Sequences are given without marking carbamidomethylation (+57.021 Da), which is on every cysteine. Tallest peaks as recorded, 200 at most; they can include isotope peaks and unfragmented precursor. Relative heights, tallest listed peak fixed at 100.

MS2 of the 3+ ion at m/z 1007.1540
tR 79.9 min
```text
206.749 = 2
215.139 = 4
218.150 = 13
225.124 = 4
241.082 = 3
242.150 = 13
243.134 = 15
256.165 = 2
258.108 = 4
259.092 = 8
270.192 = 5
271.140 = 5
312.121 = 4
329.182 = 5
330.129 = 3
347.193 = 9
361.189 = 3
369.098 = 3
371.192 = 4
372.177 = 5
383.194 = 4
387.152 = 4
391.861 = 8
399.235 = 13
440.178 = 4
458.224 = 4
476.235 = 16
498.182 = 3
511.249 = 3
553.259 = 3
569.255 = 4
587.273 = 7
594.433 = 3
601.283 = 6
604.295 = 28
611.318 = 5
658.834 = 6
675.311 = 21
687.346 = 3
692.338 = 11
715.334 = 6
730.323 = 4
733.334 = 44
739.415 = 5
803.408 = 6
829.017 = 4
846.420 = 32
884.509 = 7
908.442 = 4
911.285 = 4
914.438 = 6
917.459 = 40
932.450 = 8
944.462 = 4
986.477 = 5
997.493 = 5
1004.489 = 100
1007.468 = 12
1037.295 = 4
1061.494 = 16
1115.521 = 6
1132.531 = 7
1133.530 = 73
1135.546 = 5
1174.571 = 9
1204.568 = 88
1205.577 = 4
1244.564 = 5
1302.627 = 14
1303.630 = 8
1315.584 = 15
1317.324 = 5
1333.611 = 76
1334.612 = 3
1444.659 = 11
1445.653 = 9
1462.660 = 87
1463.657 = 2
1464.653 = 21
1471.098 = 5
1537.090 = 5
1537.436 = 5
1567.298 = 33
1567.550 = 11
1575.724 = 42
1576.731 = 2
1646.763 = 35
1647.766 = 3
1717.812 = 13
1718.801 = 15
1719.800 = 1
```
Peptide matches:
#1 RLEM[Oxidation]EKEELQAALEEAESALEQEEAK, confident, 99%
Modified residues: oxidation on M4
Theoretical neutral mass: 3018.4339 Da
Mass error: +2.1 ppm
Matched intensity: 79%
Bonds covered: 22 of 25
Measured neutral mass: 3018.440 Da
Order not shown by the fragments: R1-L2, M4-E5, A25-K26
Peak labels: y_2 = 218.15; y_3 = 347.19; y_4 = 476.24; y_5 = 604.30; y_6 = 733.33; y_7 = 846.42; y_8 = 917.46; y_9 = 1004.49; y_10 = 1133.53; y_11 = 1204.57; y_12 = 1333.61; y_13 = 1462.66; y_14 = 1575.72; y_15 = 1646.76; y_16 = 1717.81; b_2 = 270.19; b_3 = 399.24; b_5 = 675.31; b_6 = 803.41; b_7 = 932.45; b_8 = 1061.49; b_9 = 1174.57; b_10 = 1302.63; b_11^2+ = 687.35; b_15^2+ = 908.44; y_3-H2O = 329.18; y_4-H2O = 458.22; y_9-H2O = 986.48; y_10-H2O = 1115.52; b_5-CH4SO = 611.32; b_6-CH4SO = 739.42; b_7-H2O = 914.44; b_8-CH4SO = 997.49; b_20-NH3^2+ = 1135.55; internal-LE-CO = 215.14; internal-LE-H2O = 225.12; internal-EE-H2O = 241.08; internal-LQ = 242.15; internal-LE = 243.13; internal-AAL = 256.17; internal-EQ = 258.11; internal-EE = 259.09; internal-QAA = 271.14; internal-EEA-H2O = 312.12; internal-EEA = 330.13; internal-ELQ = 371.19; internal-EEL = 372.18; internal-EQE = 387.15; y_11 M+1 = 1205.58; b_10 M+1 = 1303.63; y_12 M+1 = 1334.61; y_13 M+1 = 1463.66; y_14 M+1 = 1576.73; y_15 M+1 = 1647.77; y_16 M+1 = 1718.80; y_16 M+2 = 1719.80

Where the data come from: The sample was sourced from Schistosoma mansoni. Digestion enzyme: trypsin.